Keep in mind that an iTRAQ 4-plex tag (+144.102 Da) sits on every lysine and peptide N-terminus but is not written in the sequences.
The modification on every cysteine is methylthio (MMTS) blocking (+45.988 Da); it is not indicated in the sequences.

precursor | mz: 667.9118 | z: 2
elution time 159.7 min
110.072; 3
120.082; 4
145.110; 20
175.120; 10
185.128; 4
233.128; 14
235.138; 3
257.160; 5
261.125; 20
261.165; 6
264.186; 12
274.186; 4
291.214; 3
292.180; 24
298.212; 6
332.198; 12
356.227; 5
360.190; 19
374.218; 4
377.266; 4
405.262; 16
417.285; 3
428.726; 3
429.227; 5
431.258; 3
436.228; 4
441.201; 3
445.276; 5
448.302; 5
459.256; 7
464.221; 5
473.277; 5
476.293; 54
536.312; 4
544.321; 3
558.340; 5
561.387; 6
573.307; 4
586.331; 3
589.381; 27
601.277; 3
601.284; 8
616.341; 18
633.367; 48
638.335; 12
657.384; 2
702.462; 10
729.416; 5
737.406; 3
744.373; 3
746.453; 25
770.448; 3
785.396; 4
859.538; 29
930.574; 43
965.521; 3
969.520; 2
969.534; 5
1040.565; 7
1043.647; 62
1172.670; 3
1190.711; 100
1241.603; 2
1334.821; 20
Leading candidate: FLALLPYVVR, very strong, 99%
Precursor error: -11.5 ppm
Share of listed intensity explained: 69%
Organism: Acidithiobacillus ferrooxidans
Neutral mass: 1333.809 Da
Residues the ladder does not order: Y7-V8
What each peak is:
175.12: y(1)
274.19: y(2)
536.31: y(4)
633.37: y(5)
746.45: y(6)
859.54: y(7)
930.57: y(8)
1043.65: y(9)
292.18: b(1)
405.26: b(2)
476.29: b(3)
589.38: b(4)
702.46: b(5)
257.16: y(2)-NH3
356.23: y(3)-NH3
616.34: y(5)-NH3
729.42: y(6)-NH3
264.19: a(1)
377.27: a(2)
448.30: a(3)
561.39: a(4)
1334.82: precursor
185.13: internal LA
233.13: internal PY-CO
261.13: internal PY
298.21: internal LAL
360.19: internal PYV
459.26: internal PYVV
473.28: internal LPYV
120.08: imm(F)
145.11: intact tag

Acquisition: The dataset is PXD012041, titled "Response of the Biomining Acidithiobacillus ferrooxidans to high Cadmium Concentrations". Sample origin: Acidithiobacillus ferrooxidans ATCC 53993. Sample details: strain: ATCC 53993; material: cells; itraq mix: control (114), adapted to 100 mM CdSO4 (115), 60 min shock in 75 mM CdSO4 (116). Proteolytic enzyme: trypsin. MS used: TripleTOF 5600.